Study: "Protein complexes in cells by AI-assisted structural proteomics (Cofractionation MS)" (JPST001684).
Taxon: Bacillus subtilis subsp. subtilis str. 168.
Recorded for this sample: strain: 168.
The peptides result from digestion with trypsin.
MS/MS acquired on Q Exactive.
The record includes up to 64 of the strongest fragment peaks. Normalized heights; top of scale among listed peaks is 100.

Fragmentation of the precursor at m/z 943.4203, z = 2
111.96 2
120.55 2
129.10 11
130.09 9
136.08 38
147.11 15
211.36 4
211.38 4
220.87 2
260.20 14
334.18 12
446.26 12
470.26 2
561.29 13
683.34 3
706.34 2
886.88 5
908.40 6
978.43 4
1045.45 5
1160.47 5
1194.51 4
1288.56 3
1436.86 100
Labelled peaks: 147.11 [y1]; 260.20 [y2]; 446.26 [y4]; 561.29 [y5]; 908.40 [y8]; 1045.45 [y9]; 1160.47 [y10]; 1288.56 [y11]; 886.88 [y15^2+]; 334.18 [b3]; 978.43 [b8]; 1194.51 [b10]; 129.10 [y1-18]; 130.09 [y1-17]; 136.08 [immonium Y]
Best hit: IGYYTQDHSEMN(deam)GELK [99%]
Chemical formula: C81H120N20O30S
Monoisotopic mass: 1884.8200 Da
Matched intensity: 56%
Cleavages seen: 11 of 15
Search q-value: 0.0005
Protein: Uncharacterized ABC transporter ATP-binding protein YfmR (yfmR, O06476)
Organism: Bacillus subtilis
Neutral mass: 1884.826 Da
Order not fixed by the main ion series: G2-Y3, Y4-T5, S9-E10, G13-E14